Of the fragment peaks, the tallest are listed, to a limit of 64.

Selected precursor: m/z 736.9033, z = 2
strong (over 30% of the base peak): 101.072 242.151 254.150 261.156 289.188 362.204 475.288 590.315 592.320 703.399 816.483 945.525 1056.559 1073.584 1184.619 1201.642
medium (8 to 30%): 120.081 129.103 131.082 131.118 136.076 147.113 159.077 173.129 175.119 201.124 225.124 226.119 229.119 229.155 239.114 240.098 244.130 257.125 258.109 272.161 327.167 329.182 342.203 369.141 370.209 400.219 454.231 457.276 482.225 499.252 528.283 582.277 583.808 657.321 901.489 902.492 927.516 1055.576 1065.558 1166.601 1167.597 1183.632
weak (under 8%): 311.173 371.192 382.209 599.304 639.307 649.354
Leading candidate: ASLQQEILDLTNK, very high
Modified residues: none | Chemical formula: C63H109N17O23 | Error: +2.6 ppm | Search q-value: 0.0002 | Protein: Major antigen-like (LOC116302485, A0A6P8ILG1) | Residues: 1413-1425 | Observed mass: 1471.792 Da
Ion assignments: 101.072 -> imm(Q), 129.103 -> y1-H2O, 131.082 -> a2, 147.113 -> y1, 159.077 -> b2, 173.129 -> internal-SL-CO, 201.124 -> internal-SL, 229.119 -> internal-LD, 240.098 -> internal-QE-H2O, 242.151 -> internal-LQ, 244.130 -> y2-NH3, 254.150 -> b3-H2O, 257.125 -> internal-QQ, 258.109 -> internal-QE, 261.156 -> y2, 272.161 -> b3, 311.173 -> internal-SLQ-H2O, 329.182 -> internal-SLQ, 342.203 -> internal-ILD, 362.204 -> y3, 370.209 -> internal-LQQ, 371.192 -> internal-QEI, 382.209 -> b4-H2O, 400.219 -> b4, 457.276 -> y4-H2O, 475.288 -> y4, 499.252 -> internal-LQQE, 528.283 -> b5, 590.315 -> y5, 592.320 -> y10-H2O^2+, 639.307 -> b6-H2O, 649.354 -> y11-NH3^2+, 657.321 -> b6, 703.399 -> y6, 816.483 -> y7, 927.516 -> y8-H2O, 945.525 -> y8, 1055.576 -> y9-H2O, 1056.559 -> y9-NH3, 1073.584 -> y9, 1183.632 -> y10-H2O, 1184.619 -> y10-NH3, 1201.642 -> y10

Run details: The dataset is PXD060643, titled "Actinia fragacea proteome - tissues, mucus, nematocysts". The sample was sourced from Actinia fragacea. Proteins were cut into peptides with trypsin. Instrument and fragmentation method: Q Exactive HF, HCD.